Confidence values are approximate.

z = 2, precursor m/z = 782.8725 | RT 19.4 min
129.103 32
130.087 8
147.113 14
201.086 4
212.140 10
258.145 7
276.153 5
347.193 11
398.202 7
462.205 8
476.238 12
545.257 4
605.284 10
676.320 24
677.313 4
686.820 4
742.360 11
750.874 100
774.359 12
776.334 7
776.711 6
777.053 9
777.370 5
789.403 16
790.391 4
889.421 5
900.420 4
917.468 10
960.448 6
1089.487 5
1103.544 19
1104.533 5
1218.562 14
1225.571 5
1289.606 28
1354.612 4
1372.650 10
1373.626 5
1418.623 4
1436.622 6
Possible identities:
#1 KM[Oxidation]ADWQIAEEAEK: high, 99%
Elemental formula: C67H105N17O24S
Matched intensity: 84%
Cleavages seen: 10 of 12
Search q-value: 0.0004
Protein: Formate--tetrahydrofolate ligase (fhs, A0A1M6DXT7)
Position in protein: 7-19
Measured neutral mass: 1563.730 Da
Stretches of unproven order: M2-D4
Matched peaks: 129.103 -> y(1)-H2O | 130.087 -> y(1)-NH3 | 147.113 -> y(1) | 212.140 -> b(2)-CH4SO | 258.145 -> y(2)-H2O | 276.153 -> y(2) | 347.193 -> y(3) | 462.205 -> b(4) | 476.238 -> y(4) | 545.257 -> b(9)++ | 605.284 -> y(5) | 676.320 -> y(6) | 750.874 -> parent-CH4SO++ | 774.359 -> parent-NH3++ | 776.334 -> b(6) | 789.403 -> y(7) | 889.421 -> b(7) | 900.420 -> y(8)-NH3 | 917.468 -> y(8) | 960.448 -> b(8) | 1089.487 -> b(9) | 1103.544 -> y(9) | 1218.562 -> b(10) | 1289.606 -> b(11) | 1372.650 -> y(12)-CH4SO | 1418.623 -> b(12) | 1436.622 -> y(12)

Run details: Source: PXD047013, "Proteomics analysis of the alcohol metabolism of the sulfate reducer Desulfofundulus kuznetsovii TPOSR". Sampled organism(s): Desulfofundulus sp. TPOSR. Experimental condition: strain: TPOSR (DSM 110707); genome: GCF_011393055.1; material: cells; treatment: methanol (20 mM) as electron donor; time: mid-exponential phase. Proteolysis was carried out with trypsin. Mass spectrometer: Orbitrap Exploris 480. Fragmentation method: HCD.